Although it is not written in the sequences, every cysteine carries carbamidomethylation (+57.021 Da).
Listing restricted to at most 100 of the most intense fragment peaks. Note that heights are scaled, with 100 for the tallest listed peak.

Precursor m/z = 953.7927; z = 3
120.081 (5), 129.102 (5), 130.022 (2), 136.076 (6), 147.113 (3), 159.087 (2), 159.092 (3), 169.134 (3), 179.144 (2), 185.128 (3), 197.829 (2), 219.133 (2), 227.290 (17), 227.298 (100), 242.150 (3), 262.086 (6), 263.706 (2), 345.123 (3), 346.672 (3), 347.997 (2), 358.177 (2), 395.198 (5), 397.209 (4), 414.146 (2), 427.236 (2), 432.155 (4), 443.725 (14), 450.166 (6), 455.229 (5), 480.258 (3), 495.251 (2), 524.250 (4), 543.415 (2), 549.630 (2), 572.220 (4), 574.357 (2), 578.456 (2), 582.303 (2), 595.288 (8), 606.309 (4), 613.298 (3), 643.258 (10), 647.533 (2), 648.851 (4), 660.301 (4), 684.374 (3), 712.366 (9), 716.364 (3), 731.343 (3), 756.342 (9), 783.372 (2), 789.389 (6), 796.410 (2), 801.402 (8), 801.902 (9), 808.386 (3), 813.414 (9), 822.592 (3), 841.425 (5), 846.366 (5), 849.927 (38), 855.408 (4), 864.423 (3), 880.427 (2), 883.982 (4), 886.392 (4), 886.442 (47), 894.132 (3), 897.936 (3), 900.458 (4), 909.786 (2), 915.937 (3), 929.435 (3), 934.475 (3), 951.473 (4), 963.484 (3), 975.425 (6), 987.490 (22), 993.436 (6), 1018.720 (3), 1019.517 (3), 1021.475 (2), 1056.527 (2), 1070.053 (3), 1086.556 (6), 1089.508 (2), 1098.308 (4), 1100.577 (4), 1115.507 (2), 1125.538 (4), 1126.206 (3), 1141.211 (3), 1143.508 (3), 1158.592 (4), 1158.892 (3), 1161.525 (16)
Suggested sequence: NM(+15.99)TSPIADFPAPPPYSAVTPPPDAFSR (99%)
Source protein: Synaptopodin-2 (SYNPO2, Q9UMS6)
Residues: 608-634
Organism: Homo sapiens
Residues whose order the peaks leave open: N1-M2, T3-S4, P5-I6, P10-A11, P13-A17, A24-R27
Peak identities: y4 = 480.26, y5 = 595.29, y6^2+ = 346.67, y7 = 789.39, y7^2+ = 395.20, y8 = 886.44, y8^2+ = 443.73, y9 = 987.49, y10 = 1086.56, y15^2+ = 801.40, y16^2+ = 849.93, b2 = 262.09, b4 = 450.17, b6 = 660.30, b7 = 731.34, b8 = 846.37, b9 = 993.44, b11 = 1161.53, b3-H2O = 345.12, b4-H2O = 432.16, b9-CH4SO = 929.44, b9-H2O = 975.43, b11-H2O = 1143.51, int. IA = 185.13, int. PPY = 358.18, int. PIAD = 397.21, int. PPPY = 455.23, int. PPPYSA = 613.30, F immonium = 120.08, Y immonium = 136.08, y15^2+ iso1 = 801.90

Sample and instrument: Organism of origin: Homo sapiens. Digestion protease: trypsin. Spectra were recorded on Orbitrap Exploris 480 using HCD fragmentation.